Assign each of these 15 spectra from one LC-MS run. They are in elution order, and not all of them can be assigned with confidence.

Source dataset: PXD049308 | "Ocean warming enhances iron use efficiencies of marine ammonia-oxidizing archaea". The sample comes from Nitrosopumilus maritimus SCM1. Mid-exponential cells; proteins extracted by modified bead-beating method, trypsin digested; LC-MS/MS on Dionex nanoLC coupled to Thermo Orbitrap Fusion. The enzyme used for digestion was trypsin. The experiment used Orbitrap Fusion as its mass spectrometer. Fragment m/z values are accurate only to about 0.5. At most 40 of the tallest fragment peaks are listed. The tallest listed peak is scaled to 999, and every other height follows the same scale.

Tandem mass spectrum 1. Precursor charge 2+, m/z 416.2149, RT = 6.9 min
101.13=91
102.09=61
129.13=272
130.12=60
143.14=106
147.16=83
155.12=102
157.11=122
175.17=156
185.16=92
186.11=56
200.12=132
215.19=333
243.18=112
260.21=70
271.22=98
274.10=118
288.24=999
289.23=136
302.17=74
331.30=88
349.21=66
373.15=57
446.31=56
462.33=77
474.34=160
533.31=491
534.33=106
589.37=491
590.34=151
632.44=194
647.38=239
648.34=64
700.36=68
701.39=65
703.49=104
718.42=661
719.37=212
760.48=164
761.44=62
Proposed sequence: IEDADIR [confident, 99%]
Bond coverage: 5 of 6
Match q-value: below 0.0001
Fragment annotation:
mz,ion
175.17,y1
288.24,y2
474.34,y4
589.37,y5
718.42,y6
243.18,b2
157.11,y1-H2O
271.22,y2-NH3
700.36,y6-H2O
215.19,a2
590.34,y5 isotope
719.37,y6 isotope

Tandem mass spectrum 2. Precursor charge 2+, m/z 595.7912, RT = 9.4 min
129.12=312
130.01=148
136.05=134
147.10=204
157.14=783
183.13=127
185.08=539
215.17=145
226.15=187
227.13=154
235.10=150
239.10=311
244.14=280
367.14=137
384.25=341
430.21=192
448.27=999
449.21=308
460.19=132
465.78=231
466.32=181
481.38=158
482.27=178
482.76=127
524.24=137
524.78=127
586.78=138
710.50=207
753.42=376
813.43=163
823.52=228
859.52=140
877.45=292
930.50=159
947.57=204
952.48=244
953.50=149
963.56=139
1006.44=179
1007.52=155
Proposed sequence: ALENSDIPGM[Oxidation]K [fairly confident, 85%]; none of these [doubtful, 15%]
Bond coverage: 4 of 10
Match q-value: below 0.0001
Fragment annotation:
mz,ion
147.10,y1
448.27,y4
877.45,y8
1006.44,y9
185.08,b2
129.12,y1-H2O
430.21,y4-H2O
157.14,a2
586.78,precursor-H2O²⁺
449.21,y4 isotope

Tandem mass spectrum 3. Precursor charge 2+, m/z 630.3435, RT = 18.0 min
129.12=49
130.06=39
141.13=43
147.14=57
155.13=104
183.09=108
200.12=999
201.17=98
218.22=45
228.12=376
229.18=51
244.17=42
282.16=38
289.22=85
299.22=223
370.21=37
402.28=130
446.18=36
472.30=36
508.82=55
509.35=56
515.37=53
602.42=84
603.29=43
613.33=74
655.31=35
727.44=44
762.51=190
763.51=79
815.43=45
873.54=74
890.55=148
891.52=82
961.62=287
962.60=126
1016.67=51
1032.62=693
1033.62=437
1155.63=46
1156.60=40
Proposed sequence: NIAAQC[Carbamidomethyl]SILAAK [confident, 99%]
Bond coverage: 10 of 11
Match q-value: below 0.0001
Fragment annotation:
mz,ion
147.14,y1
218.22,y2
289.22,y3
402.28,y4
515.37,y5
602.42,y6
762.51,y7
890.55,y8
961.62,y9
1032.62,y10
228.12,b2
299.22,b3
370.21,b4
129.12,y1-H2O
873.54,y8-NH3
472.30,y9-H2O²⁺
282.16,b3-NH3
727.44,b7-H2O
200.12,a2
603.29,y6 isotope
763.51,y7 isotope
891.52,y8 isotope
962.60,y9 isotope
1033.62,y10 isotope

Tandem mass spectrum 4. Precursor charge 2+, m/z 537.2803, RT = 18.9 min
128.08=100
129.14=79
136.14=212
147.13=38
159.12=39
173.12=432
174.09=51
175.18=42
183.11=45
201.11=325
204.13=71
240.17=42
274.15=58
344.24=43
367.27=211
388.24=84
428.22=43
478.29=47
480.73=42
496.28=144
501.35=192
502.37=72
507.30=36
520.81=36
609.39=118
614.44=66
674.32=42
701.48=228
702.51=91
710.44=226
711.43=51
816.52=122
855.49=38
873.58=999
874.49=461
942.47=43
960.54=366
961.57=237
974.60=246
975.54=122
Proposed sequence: ISYTIEYGK [confident, 99%]
Bond coverage: 8 of 8
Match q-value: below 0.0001
Fragment annotation:
mz,ion
147.13,y1
204.13,y2
367.27,y3
496.28,y4
609.39,y5
710.44,y6
873.58,y7
960.54,y8
480.73,y8²⁺
201.11,b2
478.29,y4-H2O
855.49,y7-H2O
942.47,y8-H2O
183.11,b2-H2O
173.12,a2
136.14,imm Y
711.43,y6 isotope
874.49,y7 isotope
961.57,y8 isotope

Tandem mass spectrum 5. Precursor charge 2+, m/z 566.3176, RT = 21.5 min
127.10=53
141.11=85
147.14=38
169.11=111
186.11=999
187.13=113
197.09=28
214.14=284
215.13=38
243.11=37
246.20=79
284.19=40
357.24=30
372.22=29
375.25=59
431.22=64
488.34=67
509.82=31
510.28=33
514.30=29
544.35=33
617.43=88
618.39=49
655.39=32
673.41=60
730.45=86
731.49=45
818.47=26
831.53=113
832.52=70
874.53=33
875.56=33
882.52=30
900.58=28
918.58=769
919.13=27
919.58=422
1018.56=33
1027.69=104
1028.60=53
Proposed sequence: NVSTIEIEVK [confident, 99%]
Bond coverage: 8 of 9
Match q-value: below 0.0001
Fragment annotation:
mz,ion
147.14,y1
246.20,y2
375.25,y3
488.34,y4
617.43,y5
730.45,y6
831.53,y7
918.58,y8
214.14,b2
357.24,y3-H2O
900.58,y8-H2O
197.09,b2-NH3
284.19,b3-NH3
186.11,a2
731.49,y6 isotope
832.52,y7 isotope

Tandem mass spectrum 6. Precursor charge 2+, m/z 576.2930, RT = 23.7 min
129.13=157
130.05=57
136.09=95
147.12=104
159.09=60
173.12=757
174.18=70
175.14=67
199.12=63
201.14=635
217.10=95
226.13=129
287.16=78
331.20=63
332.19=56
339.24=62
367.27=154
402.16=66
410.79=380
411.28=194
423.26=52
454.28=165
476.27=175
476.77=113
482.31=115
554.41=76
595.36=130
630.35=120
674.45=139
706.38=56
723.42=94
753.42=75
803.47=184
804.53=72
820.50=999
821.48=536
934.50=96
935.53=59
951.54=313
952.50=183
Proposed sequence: SIMPQIDYGK [confident, 99%]
Bond coverage: 7 of 9
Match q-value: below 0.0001
Fragment annotation:
mz,ion
147.12,y1
367.27,y3
482.31,y4
595.36,y5
723.42,y6
820.50,y7
410.79,y7²⁺
951.54,y8
476.27,y8²⁺
201.14,b2
332.19,b3
129.13,y1-H2O
706.38,y6-NH3
803.47,y7-NH3
934.50,y8-NH3
411.28,b4-H2O
173.12,a2
136.09,imm Y
804.53,y7-NH3 isotope
821.48,y7 isotope
935.53,y8-NH3 isotope
952.50,y8 isotope

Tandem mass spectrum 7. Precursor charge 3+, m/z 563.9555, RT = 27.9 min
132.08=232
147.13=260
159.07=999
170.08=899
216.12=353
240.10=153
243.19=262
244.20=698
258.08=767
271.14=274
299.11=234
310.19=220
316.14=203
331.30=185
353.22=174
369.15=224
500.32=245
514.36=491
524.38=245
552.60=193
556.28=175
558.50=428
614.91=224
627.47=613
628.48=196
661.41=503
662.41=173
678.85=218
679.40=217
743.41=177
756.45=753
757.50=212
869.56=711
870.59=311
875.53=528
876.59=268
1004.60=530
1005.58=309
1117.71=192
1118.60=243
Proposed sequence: WEEQIETIHTLYK [confident, 99%]
Bond coverage: 8 of 12
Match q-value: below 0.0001
Fragment annotation:
mz,ion
147.13,y1
310.19,y2
524.38,y4
661.41,y5
331.30,y5²⁺
875.53,y7
1004.60,y8
1117.71,y9
316.14,b2
743.41,y12-H2O²⁺
299.11,b2-NH3
556.28,b4-NH3
159.07,imm W
662.41,y5 isotope
876.59,y7 isotope
1005.58,y8 isotope

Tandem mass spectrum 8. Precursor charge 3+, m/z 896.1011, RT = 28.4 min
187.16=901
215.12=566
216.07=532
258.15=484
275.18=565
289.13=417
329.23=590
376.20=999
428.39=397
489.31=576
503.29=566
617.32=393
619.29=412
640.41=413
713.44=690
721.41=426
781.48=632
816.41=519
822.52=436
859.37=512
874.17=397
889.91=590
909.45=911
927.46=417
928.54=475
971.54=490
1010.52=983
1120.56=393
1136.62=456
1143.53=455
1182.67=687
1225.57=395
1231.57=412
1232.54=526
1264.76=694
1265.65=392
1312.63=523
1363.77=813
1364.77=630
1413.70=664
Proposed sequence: TISESAQVQESLTSSQTQEYLSNR [fairly confident, 90%]
Bond coverage: 11 of 23
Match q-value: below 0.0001
Fragment annotation:
mz,ion
289.13,y2
376.20,y3
489.31,y4
781.48,y6
909.45,y7
1010.52,y8
1225.57,y10
1312.63,y11
1413.70,y12
215.12,b2
816.41,b8
889.91,b17²⁺
1143.53,b11-NH3
187.16,a2

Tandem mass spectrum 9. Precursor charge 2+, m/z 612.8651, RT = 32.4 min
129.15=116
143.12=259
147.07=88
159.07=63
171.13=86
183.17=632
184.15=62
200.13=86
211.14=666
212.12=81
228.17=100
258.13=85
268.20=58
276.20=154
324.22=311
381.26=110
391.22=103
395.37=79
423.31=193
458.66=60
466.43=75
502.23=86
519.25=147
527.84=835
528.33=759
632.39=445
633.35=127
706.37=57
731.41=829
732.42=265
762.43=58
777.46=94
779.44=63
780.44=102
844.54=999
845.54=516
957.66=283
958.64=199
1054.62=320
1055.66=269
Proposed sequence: GIPLIVIQDEK [confident, 99%]
Bond coverage: 9 of 10
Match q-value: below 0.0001
Fragment annotation:
mz,ion
147.07,y1
276.20,y2
391.22,y3
519.25,y4
632.39,y5
731.41,y6
844.54,y7
957.66,y8
1054.62,y9
527.84,y9²⁺
171.13,b2
268.20,b3
381.26,b4
706.37,b7
129.15,y1-H2O
258.13,y2-H2O
502.23,y4-NH3
143.12,a2
466.43,a5
633.35,y5 isotope
732.42,y6 isotope
845.54,y7 isotope
958.64,y8 isotope
1055.66,y9 isotope

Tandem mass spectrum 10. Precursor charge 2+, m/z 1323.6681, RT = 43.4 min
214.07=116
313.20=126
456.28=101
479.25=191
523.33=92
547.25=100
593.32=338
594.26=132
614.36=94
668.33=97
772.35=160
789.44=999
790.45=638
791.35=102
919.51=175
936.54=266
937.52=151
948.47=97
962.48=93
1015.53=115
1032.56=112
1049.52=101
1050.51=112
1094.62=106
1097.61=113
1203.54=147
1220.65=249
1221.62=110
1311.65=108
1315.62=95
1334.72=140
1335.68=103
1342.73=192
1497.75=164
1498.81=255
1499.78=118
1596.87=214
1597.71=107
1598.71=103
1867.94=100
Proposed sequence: FTVTNSEGTIVYNGNLFPVNGQFK [fairly confident, 90%]
Bond coverage: 10 of 23
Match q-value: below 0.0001
Fragment annotation:
mz,ion
479.25,y4
593.32,y5
789.44,y7
936.54,y8
1049.52,y9
1220.65,y11
1334.72,y12
668.33,y12²⁺
1497.75,y13
1596.87,y14
1867.94,y17
1050.51,b10
772.35,y7-NH3
1203.54,y11-NH3
919.51,y8-NH3 or b9-H2O
1032.56,b10-H2O or y9-NH3
1315.62,precursor-NH3²⁺
594.26,y5 isotope
790.45,y7 isotope
1221.62,y11 isotope
1335.68,y12 isotope

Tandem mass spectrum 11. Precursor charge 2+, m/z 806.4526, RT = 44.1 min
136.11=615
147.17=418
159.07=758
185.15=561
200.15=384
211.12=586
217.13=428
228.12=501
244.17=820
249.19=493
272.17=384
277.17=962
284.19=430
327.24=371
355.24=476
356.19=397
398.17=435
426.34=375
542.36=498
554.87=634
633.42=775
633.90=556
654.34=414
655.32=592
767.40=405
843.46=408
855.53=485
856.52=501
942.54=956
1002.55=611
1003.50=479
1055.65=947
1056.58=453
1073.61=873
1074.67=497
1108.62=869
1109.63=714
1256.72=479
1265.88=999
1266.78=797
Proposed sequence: ALVAALADVNIDEAVK [fairly confident, 90%]
Bond coverage: 7 of 15
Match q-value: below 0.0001
Fragment annotation:
mz,ion
147.17,y1
1002.55,y9
1073.61,y10
185.15,b2
284.19,b3
355.24,b4
426.34,b5
228.12,y2-H2O
1003.50,y9 isotope
1074.67,y10 isotope

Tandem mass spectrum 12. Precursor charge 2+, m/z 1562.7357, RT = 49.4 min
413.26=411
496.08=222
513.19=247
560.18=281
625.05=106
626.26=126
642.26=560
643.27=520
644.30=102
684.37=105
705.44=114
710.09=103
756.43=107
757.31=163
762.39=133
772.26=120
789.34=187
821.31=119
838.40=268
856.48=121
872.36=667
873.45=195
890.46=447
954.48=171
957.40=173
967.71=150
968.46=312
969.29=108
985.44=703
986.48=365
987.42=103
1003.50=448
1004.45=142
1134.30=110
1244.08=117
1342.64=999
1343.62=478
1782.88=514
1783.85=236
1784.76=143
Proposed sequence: DNPDAEFTIPEIPETIPQYSYDDLVDK [fairly confident, 90%]
Bond coverage: 7 of 26
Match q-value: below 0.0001
Fragment annotation:
mz,ion
954.48,y8
1782.88,y15
513.19,b5
642.26,b6
789.34,b7
890.46,b8
1003.50,b9
496.08,b5-NH3
772.26,b7-NH3
872.36,b8-H2O
985.44,b9-H2O
1342.64,y11 or b12
986.48,b9-H2O isotope
1004.45,b9 isotope
1783.85,y15 isotope

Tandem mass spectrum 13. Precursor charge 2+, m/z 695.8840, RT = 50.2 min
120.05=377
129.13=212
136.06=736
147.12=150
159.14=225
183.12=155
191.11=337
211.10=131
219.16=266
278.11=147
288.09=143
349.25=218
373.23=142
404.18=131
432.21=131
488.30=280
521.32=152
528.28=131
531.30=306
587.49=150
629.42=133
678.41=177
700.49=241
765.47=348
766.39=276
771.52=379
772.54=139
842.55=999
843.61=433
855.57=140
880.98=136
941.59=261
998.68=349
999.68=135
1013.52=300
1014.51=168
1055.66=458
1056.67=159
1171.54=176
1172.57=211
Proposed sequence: GDYGGVAALVDILK [confident, 99%]
Bond coverage: 10 of 13
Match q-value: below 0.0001
Fragment annotation:
mz,ion
147.12,y1
373.23,y3
488.30,y4
587.49,y5
700.49,y6
771.52,y7
842.55,y8
941.59,y9
998.68,y10
1055.66,y11
528.28,y11²⁺
129.13,y1-H2O
432.21,b5-H2O
531.30,b6-H2O
521.32,a6
136.06,imm Y
772.54,y7 isotope
843.61,y8 isotope
999.68,y10 isotope
1056.67,y11 isotope

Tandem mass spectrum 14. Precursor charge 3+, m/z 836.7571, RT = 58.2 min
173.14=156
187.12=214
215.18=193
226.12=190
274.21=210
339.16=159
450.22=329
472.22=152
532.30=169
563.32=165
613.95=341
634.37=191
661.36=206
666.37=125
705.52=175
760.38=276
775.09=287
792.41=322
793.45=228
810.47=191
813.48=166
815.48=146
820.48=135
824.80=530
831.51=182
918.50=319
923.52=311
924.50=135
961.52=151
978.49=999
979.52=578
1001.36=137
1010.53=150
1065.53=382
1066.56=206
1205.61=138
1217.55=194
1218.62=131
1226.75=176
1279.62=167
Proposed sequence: SIDELDTSQLDLIFSAVESQAAR [fairly confident, 90%]; TLEQPQLISYENLGESAAISSEK with an M+1 precursor [doubtful, 5%]
Bond coverage: 8 of 22
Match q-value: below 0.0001
Fragment annotation (top candidate):
mz,ion
532.30,y5
661.36,y6
760.38,y7
831.51,y8
918.50,y9
1065.53,y10
824.80,y15²⁺
1217.55,b11
813.48,y8-H2O
815.48,y15-H2O²⁺
173.14,a2
1066.56,y10 isotope
1218.62,b11 isotope

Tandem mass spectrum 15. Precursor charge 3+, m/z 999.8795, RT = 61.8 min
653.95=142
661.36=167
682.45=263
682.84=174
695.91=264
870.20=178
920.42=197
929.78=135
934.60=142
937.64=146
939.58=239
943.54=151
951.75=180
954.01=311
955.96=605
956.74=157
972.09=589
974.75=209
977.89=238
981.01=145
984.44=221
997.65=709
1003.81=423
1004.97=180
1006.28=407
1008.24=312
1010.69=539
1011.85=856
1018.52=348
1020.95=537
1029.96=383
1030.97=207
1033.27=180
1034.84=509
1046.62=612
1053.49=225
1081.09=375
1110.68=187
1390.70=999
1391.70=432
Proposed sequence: VGVISSQNIIVLTGLLPSEQEVQDMISK [tentative, 60%]; none of these [tentative, 40%]
Fragment annotation:
mz,ion
1390.70,y12
695.91,y12²⁺
1110.68,b11
682.45,b14-H2O²⁺
1391.70,y12 isotope